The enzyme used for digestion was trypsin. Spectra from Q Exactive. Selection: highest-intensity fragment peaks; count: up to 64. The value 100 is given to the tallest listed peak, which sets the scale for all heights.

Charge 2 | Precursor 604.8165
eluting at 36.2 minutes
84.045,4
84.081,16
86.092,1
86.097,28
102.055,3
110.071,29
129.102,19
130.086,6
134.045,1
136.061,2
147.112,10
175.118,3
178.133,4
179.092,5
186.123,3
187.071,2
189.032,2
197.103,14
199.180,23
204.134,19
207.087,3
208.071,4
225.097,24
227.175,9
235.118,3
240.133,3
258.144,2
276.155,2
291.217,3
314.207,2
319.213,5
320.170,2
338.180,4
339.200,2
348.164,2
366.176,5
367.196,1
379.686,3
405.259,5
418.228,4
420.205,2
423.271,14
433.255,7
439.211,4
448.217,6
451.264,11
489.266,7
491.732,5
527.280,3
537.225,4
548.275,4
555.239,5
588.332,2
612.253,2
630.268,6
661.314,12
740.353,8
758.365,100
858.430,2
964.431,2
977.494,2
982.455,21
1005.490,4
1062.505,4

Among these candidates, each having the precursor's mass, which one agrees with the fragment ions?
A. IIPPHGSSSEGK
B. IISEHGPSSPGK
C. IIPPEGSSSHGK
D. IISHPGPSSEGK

D fits best. b and y ions that find a matching peak: 9 for A, 10 for B, 8 for C and 15 for D.

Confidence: 0.99
Matched peaks: 84.045 imm. E-H2O, 84.081 imm. K-NH3, 86.097 imm. L/I, 102.055 imm. E, 110.071 imm. H, 129.102 y1-H2O, 130.086 y1-NH3, 147.112 y1, 186.123 y2-H2O, 187.071 EG internal, 197.103 SH-CO internal, 199.180 a2, 204.134 y2, 207.087 SH-H2O internal, 225.097 SH internal, 227.175 b2, 235.118 HP internal, 314.207 b3, 320.170 ISH-H2O internal, 338.180 ISH internal, 379.686 y8²⁺, 420.205 y4, 423.271 a4, 433.255 b4-H2O, 439.211 y9-H2O²⁺, 448.217 y9²⁺, 451.264 b4, 491.732 y10²⁺, 548.275 y11²⁺, 555.239 PGPSSE internal, 661.314 y7, 740.353 y8-H2O, 758.365 y8, 964.431 y10-H2O, 982.455 y10, 1005.490 b10, 1062.505 b11